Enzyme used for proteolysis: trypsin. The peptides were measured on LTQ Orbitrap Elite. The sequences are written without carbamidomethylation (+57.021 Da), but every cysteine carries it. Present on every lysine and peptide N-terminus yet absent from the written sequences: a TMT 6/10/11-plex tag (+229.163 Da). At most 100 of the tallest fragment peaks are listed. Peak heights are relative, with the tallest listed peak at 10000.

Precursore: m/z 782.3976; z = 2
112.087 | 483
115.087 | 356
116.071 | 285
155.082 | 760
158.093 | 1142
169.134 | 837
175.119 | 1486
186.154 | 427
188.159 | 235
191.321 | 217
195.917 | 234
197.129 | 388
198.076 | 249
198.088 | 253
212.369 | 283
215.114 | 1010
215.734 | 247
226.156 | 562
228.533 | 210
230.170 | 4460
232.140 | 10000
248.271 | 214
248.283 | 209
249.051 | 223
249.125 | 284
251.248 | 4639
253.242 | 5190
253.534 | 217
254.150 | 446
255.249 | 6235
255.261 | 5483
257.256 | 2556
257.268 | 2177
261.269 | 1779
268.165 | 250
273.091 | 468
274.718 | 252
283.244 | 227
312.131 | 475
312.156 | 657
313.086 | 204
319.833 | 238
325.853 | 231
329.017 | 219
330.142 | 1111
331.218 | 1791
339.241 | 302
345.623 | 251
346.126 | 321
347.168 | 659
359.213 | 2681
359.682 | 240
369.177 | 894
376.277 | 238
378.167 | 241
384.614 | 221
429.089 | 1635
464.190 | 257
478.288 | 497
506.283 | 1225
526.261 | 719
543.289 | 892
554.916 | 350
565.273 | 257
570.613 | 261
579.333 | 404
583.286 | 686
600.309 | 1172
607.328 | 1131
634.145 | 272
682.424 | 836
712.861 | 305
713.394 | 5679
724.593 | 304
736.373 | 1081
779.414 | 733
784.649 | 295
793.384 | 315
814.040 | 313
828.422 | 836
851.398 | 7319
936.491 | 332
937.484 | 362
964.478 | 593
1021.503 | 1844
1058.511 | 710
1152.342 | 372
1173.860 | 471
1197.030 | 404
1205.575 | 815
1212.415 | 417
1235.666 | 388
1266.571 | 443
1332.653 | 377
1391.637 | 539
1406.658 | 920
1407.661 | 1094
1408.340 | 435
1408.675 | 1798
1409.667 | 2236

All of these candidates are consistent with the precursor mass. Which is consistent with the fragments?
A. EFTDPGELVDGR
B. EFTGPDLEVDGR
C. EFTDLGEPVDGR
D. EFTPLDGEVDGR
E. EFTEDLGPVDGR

E fits best.

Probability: 0.99
Ion assignments: 112.087 (R-NH3 immonium); 155.082 (internal GP); 158.093 (y1-NH3); 169.134 (internal PV-CO); 175.119 (y1); 197.129 (internal PV); 215.114 (y2-NH3); 230.170 (tag ion); 232.140 (y2); 249.125 (internal FT); 254.150 (internal GPV); 268.165 (internal LGP); 312.156 (internal PVD); 330.142 (y3-NH3); 331.218 (a1); 346.126 (internal TED); 347.168 (y3); 359.213 (b1); 369.177 (internal GPVD); 378.167 (internal FTE); 478.288 (a2); 506.283 (b2); 526.261 (y5-NH3); 543.289 (y5); 579.333 (a3); 583.286 (y6-NH3); 600.309 (y6); 607.328 (b3); 713.394 (y7); 736.373 (b4); 828.422 (y8); 851.398 (b5); 936.491 (a6); 964.478 (b6); 1021.503 (b7); 1058.511 (y10); 1205.575 (y11); 1332.653 (b10)